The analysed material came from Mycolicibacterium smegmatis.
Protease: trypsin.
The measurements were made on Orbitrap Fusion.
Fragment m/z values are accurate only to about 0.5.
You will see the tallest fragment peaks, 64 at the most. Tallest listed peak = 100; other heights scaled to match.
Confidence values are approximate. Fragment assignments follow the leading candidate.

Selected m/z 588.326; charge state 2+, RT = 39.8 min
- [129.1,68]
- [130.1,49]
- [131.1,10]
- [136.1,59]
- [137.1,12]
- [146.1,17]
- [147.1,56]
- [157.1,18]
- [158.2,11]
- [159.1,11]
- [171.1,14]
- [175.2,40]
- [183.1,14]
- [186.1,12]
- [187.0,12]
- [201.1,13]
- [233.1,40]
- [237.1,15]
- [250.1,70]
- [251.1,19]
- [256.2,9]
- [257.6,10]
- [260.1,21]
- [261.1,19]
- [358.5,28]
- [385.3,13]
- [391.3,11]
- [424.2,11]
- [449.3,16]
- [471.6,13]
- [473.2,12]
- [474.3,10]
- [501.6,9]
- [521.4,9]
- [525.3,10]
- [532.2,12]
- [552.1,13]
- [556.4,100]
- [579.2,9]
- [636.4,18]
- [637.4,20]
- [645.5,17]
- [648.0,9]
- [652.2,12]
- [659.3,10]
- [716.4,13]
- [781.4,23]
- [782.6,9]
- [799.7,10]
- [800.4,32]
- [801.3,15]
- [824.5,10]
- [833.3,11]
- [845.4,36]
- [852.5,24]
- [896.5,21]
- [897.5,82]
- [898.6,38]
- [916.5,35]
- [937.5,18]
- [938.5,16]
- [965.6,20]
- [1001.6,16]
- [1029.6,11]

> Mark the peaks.
y1 at 147.1, y2 at 260.1, b3 at 385.3, b4 at 532.2, b5 at 645.5, b6 at 716.4, b7 at 845.4, b8 at 916.5, b9 at 1029.6, a1 or y1-H2O at 129.1, parent-H2O++ at 579.2

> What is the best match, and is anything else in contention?
RLDM[Oxidation]LAEAIK
Assignment confidence: very strong

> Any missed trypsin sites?
Total missed: 1 (after R1).

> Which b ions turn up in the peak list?
b3, b4, b5, b6, b7, b8 and b9.